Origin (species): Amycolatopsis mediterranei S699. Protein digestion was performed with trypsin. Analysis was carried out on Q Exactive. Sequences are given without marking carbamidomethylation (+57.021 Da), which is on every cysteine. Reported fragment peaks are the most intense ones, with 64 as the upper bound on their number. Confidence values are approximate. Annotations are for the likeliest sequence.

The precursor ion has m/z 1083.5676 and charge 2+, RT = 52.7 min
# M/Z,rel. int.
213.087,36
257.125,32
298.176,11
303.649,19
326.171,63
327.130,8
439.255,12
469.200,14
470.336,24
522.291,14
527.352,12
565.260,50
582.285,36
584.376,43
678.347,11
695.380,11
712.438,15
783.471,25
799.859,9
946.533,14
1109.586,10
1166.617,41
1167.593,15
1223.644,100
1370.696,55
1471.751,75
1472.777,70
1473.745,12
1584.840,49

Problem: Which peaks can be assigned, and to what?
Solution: 1223.644 y12, 1471.751 y14, 326.171 int PDI, 1370.696 y13, 565.260 b6-NH3, 1584.840 y15, 584.376 y6, 1166.617 y11, 582.285 b6, 213.087 int PD, 257.125 b3, 783.471 y8, 470.336 y4, 712.438 y7, 469.200 b5, 946.533 y9, 439.255 int PDII, 527.352 y5, 678.347 b7-NH3, 695.380 b7, 1109.586 y10, 327.130 int NPD

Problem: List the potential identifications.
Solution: AANPDIITFGGYYAQGGPLLK
Reliability: 0.99

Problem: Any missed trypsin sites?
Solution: None present.